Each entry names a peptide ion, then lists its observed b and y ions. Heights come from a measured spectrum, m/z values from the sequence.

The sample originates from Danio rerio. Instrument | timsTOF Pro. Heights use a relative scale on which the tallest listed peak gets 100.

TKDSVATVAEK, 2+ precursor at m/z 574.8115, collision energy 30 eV
230.150|25 <b(2)> / 276.155|17 <y(2)> / 345.177|100 <b(3)> / 347.193|34 <y(3)> / 432.209|35 <b(4)> / 446.261|19 <y(4)>
531.277|20 <b(5)> / 547.309|26 <y(5)> / 602.314|20 <b(6)> / 618.346|50 <y(6)> / 703.362|22 <b(7)> / 717.414|20 <y(7)>
802.430|43 <b(8)> / 804.446|70 <y(8)> / 873.468|5 <b(9)> / 919.473|20 <y(9)> / 1002.510|19 <b(10)> / 1047.568|5 <y(10)>

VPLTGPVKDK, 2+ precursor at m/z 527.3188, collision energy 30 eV
197.128|4 <b(2)> / 262.140|10 <y(2)> / 310.213|4 <b(3)> / 390.235|17 <y(3)> / 411.260|4 <b(4)> / 468.282|5 <b(5)>
489.303|4 <y(4)> / 565.334|3 <b(6)> / 586.356|17 <y(5)> / 643.377|48 <y(6)> / 664.403|2 <b(7)> / 744.425|100 <y(7)>
792.498|3 <b(8)> / 857.509|50 <y(8)> / 907.525|5 <b(9)> / 954.562|21 <y(9)>

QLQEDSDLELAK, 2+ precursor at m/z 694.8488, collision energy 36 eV
242.150|37 <b(2)> / 331.234|100 <y(3)> / 370.208|27 <b(3)> / 460.277|48 <y(4)> / 499.251|46 <b(4)> / 573.361|63 <y(5)>
614.278|43 <b(5)> / 688.388|63 <y(6)> / 775.420|48 <y(7)> / 816.337|26 <b(7)> / 890.447|54 <y(8)> / 929.421|43 <b(8)>
1019.489|56 <y(9)> / 1147.548|12 <y(10)>

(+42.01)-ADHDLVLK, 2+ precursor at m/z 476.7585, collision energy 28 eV
229.082|17 <b(2)> / 260.197|41 <y(2)> / 359.265|19 <y(3)> / 366.141|49 <b(3)> / 472.349|16 <y(4)> / 481.168|20 <b(4)>
587.376|17 <y(5)> / 594.252|100 <b(5)> / 693.320|15 <b(6)> / 724.435|22 <y(6)> / 806.404|12 <b(7)> / 839.462|18 <y(7)>

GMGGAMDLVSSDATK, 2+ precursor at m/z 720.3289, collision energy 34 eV
319.198|54 <y(3)> / 374.149|63 <b(5)> / 521.257|75 <y(5)> / 608.289|88 <y(6)> / 620.217|58 <b(7)> / 707.357|100 <y(7)>
820.441|44 <y(8)> / 832.369|16 <b(9)> / 935.468|51 <y(9)> / 1066.509|18 <y(10)> / 1251.589|39 <y(13)>

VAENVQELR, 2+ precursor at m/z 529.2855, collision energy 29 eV
288.203|2 <y(2)> / 300.155|12 <b(3)> / 414.198|11 <b(4)> / 417.246|30 <y(3)> / 513.267|4 <b(5)> / 545.304|100 <y(4)>
644.373|42 <y(5)> / 758.416|69 <y(6)> / 770.368|7 <b(7)> / 883.452|6 <b(8)> / 887.458|23 <y(7)> / 958.495|26 <y(8)>

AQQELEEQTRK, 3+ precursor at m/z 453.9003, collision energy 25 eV
303.214|8 <y(2)> / 404.262|19 <y(3)> / 452.248|82 <y(7)²⁺> / 457.204|22 <b(4)> / 516.770|100 <y(8)²⁺> / 532.320|20 <y(4)>
580.799|33 <y(9)²⁺> / 661.363|44 <y(5)> / 790.405|43 <y(6)> / 903.489|33 <y(7)> / 1032.532|9 <y(8)>

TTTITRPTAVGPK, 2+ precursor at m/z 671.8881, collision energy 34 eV
244.166|52 <y(2)> / 301.187|59 <y(3)> / 304.150|65 <b(3)> / 400.255|56 <y(4)> / 471.293|48 <y(5)> / 572.340|13 <y(6)>
669.393|62 <y(7)> / 674.383|53 <b(6)> / 771.436|13 <b(7)> / 825.494|77 <y(8)> / 872.484|33 <b(8)> / 926.542|11 <y(9)>
943.521|58 <b(9)> / 1039.626|43 <y(10)> / 1042.589|37 <b(10)> / 1099.611|100 <b(11)> / 1140.674|13 <y(11)>

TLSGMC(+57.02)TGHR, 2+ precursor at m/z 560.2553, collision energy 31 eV
215.139|48 <b(2)> / 302.171|31 <b(3)> / 312.178|52 <y(2)> / 359.193|36 <b(4)> / 369.199|70 <y(3)> / 470.247|12 <y(4)>
490.233|32 <b(5)> / 630.278|65 <y(5)> / 650.264|30 <b(6)> / 761.318|31 <y(6)> / 818.340|75 <y(7)> / 905.372|100 <y(8)>

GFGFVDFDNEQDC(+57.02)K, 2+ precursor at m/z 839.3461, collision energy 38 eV
205.097|100 <b(2)> / 262.119|9 <b(3)> / 307.143|23 <y(2)> / 409.187|47 <b(4)> / 422.170|53 <y(3)> / 508.255|88 <b(5)>
623.282|36 <b(6)> / 679.272|37 <y(5)> / 770.351|47 <b(7)> / 793.315|10 <y(6)> / 908.341|41 <y(7)> / 1055.410|22 <y(8)>
1170.437|68 <y(9)> / 1269.505|37 <y(10)>

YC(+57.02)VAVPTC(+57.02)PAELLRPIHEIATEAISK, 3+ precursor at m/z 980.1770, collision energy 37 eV
324.101|22 <b(2)> / 418.266|2 <y(4)> / 423.170|17 <b(3)> / 494.207|28 <b(4)> / 549.793|3 <y(10)²⁺> / 593.275|50 <b(5)>
648.356|2 <y(6)> / 654.862|1 <y(12)²⁺> / 690.328|1 <b(6)> / 719.393|2 <y(7)> / 732.912|2 <y(13)²⁺> / 789.454|1 <y(14)²⁺>
791.376|1 <b(7)> / 815.908|1 <b(14)²⁺> / 832.477|2 <y(8)> / 845.996|1 <y(15)²⁺> / 910.517|1 <y(16)²⁺> / 920.976|2 <b(16)²⁺>
946.036|1 <y(17)²⁺> / 951.406|2 <b(8)> / 961.520|1 <y(9)> / 989.505|1 <b(17)²⁺> / 994.562|1 <y(18)²⁺> / 1048.459|1 <b(9)>
1054.027|1 <b(18)²⁺> / 1074.578|1 <y(19)²⁺> / 1098.579|1 <y(10)> / 1110.569|1 <b(19)²⁺> / 1125.102|1 <y(20)²⁺> / 1146.087|1 <b(20)²⁺>
1173.628|100 <y(21)²⁺> / 1223.162|5 <y(22)²⁺> / 1248.539|1 <b(11)> / 1258.681|11 <y(23)²⁺> / 1261.133|1 <b(22)²⁺> / 1296.651|1 <b(23)²⁺>
1308.215|2 <y(24)²⁺> / 1308.716|6 <y(12)> / 1353.193|1 <b(24)²⁺> / 1388.230|1 <y(25)²⁺> / 1464.817|1 <y(13)> / 1474.707|1 <b(13)>

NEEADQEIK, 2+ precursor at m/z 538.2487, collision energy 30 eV
244.093|78 <b(2)> / 260.197|62 <y(2)> / 373.135|58 <b(3)> / 389.239|70 <y(3)> / 444.173|48 <b(4)> / 517.298|63 <y(4)>
559.199|42 <b(5)> / 632.325|44 <y(5)> / 687.258|49 <b(6)> / 703.362|82 <y(6)> / 816.301|24 <b(7)> / 832.405|100 <y(7)>
961.447|63 <y(8)>